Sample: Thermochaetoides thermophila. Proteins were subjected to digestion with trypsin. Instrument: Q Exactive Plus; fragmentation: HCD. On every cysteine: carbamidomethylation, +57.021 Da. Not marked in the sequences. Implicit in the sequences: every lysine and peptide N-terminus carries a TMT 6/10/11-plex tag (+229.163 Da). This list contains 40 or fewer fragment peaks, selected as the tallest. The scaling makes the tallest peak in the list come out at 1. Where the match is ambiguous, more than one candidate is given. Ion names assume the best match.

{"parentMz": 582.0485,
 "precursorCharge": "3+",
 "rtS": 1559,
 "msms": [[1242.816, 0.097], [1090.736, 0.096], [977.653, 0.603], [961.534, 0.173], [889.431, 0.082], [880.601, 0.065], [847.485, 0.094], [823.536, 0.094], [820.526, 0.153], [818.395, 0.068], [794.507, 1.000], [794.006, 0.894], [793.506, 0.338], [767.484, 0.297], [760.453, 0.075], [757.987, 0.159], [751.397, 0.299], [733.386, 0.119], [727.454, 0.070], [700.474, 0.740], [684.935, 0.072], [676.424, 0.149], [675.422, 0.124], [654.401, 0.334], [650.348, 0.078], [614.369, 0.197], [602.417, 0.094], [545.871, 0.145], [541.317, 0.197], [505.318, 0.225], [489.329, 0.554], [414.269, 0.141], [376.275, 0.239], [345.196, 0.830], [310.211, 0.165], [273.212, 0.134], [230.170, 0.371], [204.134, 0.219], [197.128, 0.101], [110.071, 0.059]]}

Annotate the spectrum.
b1: 345.20
y8++: 700.47
y4: 977.65
y4++: 489.33
whole tag: 230.17
b4: 654.40
b5: 767.48
y1: 376.28
b3: 541.32
int. PVL: 310.21
b8-NH3++: 676.42
y5++: 545.87
int. PV: 197.13
y5: 1090.74
y6++: 602.42
b8++: 684.94
y3: 880.60

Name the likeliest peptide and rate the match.
- DPVLLPFKK, 99%

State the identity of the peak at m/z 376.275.
The m/z 376.275 peak is y1, meaning the last residue (K), charge 1+.